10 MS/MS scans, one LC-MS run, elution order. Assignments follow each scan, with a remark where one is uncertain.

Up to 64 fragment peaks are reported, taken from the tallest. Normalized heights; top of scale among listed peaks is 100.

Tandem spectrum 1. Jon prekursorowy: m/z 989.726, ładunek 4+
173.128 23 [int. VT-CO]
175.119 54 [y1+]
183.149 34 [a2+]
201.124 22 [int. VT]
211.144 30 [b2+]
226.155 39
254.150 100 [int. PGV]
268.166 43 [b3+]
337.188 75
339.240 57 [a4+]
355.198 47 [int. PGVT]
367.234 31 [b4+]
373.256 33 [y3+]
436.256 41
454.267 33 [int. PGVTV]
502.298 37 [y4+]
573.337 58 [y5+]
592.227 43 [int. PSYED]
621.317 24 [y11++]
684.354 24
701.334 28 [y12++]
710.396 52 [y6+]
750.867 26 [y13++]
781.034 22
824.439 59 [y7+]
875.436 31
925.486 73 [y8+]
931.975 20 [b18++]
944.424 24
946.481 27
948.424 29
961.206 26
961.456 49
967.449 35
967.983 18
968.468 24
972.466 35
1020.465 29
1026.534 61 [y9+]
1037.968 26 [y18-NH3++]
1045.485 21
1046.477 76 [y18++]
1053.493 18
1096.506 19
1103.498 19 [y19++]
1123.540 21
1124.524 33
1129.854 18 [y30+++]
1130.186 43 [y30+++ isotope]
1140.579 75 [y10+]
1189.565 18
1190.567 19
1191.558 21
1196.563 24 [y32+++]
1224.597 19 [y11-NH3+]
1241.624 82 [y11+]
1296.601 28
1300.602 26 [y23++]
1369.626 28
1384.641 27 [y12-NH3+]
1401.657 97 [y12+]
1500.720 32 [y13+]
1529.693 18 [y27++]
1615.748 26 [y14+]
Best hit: IPGVTVTEVGYTHGISHNPSYEDVC(+57.02)TNTTNHAEVVR as its M+2 isotope
Estimated probability: 0.99
Close rivals: nothing close
Bond coverage: 21 of 35

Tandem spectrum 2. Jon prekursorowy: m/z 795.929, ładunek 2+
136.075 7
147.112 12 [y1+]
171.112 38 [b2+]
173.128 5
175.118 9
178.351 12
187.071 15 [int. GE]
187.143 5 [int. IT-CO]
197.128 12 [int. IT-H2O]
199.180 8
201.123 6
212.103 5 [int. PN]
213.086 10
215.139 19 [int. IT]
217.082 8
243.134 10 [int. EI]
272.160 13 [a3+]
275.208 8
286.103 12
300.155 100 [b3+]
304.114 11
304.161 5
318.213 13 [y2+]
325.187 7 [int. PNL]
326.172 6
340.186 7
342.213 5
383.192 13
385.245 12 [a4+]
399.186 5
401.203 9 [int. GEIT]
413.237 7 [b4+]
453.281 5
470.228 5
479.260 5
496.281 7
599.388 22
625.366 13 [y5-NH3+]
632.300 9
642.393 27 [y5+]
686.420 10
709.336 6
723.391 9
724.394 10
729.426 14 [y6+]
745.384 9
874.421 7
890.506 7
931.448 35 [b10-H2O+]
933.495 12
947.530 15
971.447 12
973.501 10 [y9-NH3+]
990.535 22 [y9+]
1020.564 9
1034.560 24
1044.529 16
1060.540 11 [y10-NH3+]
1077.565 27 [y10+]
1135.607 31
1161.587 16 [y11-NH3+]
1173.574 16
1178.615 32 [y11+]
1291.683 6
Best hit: IGEITSGGFSPNLK(+43.01)K
Estimated probability: 0.85
Close rivals: something else - 0.15
Bond coverage: 9 of 14

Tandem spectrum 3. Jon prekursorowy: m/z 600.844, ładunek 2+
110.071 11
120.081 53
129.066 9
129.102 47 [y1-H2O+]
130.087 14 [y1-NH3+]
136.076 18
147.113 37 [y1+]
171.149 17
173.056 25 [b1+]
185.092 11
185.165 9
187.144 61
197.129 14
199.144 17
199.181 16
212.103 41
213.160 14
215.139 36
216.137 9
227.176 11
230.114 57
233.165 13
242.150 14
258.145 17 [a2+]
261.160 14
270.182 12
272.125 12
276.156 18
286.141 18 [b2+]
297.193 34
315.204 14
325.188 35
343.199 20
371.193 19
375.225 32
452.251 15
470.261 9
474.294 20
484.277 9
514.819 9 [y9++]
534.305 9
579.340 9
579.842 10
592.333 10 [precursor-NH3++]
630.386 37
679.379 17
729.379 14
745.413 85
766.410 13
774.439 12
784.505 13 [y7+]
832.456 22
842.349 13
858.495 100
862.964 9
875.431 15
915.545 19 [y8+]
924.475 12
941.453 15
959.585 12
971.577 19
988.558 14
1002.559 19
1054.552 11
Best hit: (+43.01)-EIMGRPITLK
Estimated probability: 0.40
Close rivals: GATLNELIELK - 0.15; something else - 0.45

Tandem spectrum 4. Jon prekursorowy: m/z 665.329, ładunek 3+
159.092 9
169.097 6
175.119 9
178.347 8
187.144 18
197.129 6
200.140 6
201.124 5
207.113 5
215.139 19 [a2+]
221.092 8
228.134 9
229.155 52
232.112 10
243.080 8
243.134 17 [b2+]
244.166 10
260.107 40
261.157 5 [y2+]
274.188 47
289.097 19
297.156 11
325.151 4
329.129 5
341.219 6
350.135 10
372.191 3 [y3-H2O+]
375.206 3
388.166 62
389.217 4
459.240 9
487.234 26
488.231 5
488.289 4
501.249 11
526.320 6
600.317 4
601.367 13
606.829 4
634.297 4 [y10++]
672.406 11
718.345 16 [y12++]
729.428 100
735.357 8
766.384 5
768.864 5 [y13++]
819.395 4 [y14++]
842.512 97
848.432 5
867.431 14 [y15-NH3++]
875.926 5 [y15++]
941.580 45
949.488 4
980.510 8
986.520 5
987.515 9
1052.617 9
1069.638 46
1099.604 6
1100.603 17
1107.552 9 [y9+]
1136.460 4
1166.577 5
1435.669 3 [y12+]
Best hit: LELTTPAC(+57.02)PVKDMFENK as its M+1 isotope
Estimated probability: 0.65
Close rivals: something else - 0.35

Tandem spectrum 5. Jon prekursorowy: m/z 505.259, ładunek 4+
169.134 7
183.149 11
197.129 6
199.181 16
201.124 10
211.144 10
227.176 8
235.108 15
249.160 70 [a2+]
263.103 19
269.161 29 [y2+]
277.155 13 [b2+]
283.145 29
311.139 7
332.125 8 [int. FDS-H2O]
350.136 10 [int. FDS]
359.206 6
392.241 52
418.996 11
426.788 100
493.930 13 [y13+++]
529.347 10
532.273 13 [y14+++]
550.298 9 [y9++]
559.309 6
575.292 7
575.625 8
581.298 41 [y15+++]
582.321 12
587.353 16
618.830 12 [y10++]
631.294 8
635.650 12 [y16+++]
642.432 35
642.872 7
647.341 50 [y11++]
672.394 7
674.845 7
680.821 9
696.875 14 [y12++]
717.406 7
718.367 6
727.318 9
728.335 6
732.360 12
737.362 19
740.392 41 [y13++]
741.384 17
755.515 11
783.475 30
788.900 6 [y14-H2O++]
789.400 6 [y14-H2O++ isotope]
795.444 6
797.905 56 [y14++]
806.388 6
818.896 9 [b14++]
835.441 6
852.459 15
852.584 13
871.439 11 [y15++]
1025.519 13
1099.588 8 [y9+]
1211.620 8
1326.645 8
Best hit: LYFDSVGHYSRPDVLHL
Estimated probability: 0.99
Close rivals: nothing close
Bond coverage: 10 of 16

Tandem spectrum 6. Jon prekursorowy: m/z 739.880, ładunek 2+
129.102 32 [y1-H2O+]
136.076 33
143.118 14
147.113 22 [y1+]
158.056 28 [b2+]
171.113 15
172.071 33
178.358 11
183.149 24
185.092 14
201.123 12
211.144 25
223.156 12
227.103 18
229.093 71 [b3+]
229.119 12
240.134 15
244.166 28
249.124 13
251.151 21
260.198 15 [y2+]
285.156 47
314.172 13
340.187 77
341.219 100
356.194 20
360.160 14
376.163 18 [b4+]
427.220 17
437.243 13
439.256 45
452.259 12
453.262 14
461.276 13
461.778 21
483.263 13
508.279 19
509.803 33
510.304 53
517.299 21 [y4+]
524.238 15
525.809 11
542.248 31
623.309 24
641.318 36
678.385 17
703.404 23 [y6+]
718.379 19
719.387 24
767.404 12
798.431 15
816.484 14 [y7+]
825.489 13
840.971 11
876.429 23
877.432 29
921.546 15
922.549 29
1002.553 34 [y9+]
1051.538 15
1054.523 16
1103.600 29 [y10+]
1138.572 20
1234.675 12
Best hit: (+43.01)-GGAFTGEISVEQLK
Estimated probability: 0.85
Close rivals: something else - 0.15
Bond coverage: 9 of 13

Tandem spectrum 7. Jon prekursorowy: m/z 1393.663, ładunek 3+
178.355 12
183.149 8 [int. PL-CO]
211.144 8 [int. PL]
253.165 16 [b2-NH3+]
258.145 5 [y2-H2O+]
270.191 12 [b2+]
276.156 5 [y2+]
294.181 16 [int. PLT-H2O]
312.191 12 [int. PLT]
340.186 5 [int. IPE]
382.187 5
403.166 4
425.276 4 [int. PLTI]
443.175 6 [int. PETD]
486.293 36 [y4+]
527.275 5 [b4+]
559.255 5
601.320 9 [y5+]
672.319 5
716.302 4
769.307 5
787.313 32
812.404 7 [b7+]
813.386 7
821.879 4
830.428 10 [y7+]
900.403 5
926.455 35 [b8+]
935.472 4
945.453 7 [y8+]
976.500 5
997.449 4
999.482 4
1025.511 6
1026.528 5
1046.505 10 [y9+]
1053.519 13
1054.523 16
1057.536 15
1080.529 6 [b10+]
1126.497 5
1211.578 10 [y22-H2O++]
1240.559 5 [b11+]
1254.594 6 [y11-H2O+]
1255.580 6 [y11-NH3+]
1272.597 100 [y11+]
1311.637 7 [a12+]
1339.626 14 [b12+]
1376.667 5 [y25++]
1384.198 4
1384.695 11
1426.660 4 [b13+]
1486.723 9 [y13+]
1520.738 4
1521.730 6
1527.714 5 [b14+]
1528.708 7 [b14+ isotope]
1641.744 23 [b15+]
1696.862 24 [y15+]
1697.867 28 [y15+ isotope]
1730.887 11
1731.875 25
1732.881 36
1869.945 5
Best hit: IRPC(+57.02)PSTNPGC(+57.02)VSTNPTSSSFSFPLTIPETDTQDPIEK as its M+1 isotope
Estimated probability: 0.99
Close rivals: nothing close
Bond coverage: 19 of 37

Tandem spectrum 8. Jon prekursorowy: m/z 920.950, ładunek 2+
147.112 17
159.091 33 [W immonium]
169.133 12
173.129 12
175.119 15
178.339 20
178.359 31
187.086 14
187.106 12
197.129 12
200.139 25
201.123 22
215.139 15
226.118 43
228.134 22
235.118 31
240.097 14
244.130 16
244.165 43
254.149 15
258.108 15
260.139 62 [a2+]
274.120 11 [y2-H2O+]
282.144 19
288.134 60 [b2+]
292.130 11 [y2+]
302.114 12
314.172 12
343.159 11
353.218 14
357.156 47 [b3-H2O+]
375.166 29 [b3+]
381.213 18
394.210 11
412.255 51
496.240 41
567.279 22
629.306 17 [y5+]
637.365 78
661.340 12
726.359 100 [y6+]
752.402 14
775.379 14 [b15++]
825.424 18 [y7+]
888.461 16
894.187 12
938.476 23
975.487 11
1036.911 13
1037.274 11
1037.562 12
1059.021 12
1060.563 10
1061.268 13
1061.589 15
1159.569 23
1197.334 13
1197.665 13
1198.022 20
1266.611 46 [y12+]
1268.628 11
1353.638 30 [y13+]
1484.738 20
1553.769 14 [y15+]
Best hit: TWSISPATGDVPHLSC(+57.02)L
Estimated probability: 0.99
Close rivals: nothing close
Bond coverage: 8 of 16

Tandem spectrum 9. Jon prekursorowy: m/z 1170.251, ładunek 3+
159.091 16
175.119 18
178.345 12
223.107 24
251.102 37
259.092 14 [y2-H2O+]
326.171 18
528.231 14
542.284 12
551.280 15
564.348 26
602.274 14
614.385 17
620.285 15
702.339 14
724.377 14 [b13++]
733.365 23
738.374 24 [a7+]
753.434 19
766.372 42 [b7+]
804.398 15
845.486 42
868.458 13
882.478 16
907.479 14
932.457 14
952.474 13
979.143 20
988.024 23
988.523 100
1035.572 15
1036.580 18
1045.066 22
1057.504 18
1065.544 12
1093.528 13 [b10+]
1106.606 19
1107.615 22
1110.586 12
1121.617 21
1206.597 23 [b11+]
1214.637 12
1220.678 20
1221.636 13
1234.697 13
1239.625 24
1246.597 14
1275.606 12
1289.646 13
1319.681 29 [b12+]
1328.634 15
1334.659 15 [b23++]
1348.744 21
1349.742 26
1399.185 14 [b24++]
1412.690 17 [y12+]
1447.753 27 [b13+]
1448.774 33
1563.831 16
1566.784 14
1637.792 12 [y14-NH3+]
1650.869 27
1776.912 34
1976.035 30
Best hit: ISEEVAHPETLLQFC(+57.02)VEISKEIDEHLLAEE as its M+1 isotope
Estimated probability: 0.90
Close rivals: nothing close
Bond coverage: 8 of 29

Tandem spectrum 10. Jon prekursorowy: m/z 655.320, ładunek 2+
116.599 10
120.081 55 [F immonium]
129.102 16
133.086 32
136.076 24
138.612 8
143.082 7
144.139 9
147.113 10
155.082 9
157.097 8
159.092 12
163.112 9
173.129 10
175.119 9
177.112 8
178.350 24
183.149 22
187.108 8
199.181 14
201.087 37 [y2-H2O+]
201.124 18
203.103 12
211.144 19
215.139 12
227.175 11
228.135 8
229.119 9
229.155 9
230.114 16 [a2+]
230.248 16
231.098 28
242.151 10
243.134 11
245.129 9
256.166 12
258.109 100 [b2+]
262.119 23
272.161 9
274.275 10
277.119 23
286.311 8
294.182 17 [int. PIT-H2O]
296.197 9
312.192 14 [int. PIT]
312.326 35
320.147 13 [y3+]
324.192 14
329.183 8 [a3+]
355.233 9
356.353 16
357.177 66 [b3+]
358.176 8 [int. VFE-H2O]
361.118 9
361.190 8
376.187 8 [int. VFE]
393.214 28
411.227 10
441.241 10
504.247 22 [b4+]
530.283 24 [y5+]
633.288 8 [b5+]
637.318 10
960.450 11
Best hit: (+43.01)-DVVFEFPITEA
Estimated probability: 0.90
Close rivals: nothing close
Bond coverage: 6 of 10

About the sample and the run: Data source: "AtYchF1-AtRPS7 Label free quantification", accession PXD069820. Sample species: Arabidopsis thaliana. Label-free proteomics of Arabidopsis seedlings overexpressing AtYchF1 or AtRPS7 in their respective knockdown mutant backgrounds. Lines expressing interaction-deficient mutant forms are included to assess the functional significance of the YchF1–RPS7 interaction, with Columbia wild type as a control. Recorded for this sample: material: whole seedlings; time: 11 days old. The proteins underwent trypsin digestion. The peptide ions were fragmented by HCD; the mass spectrometer was Orbitrap Fusion Lumos.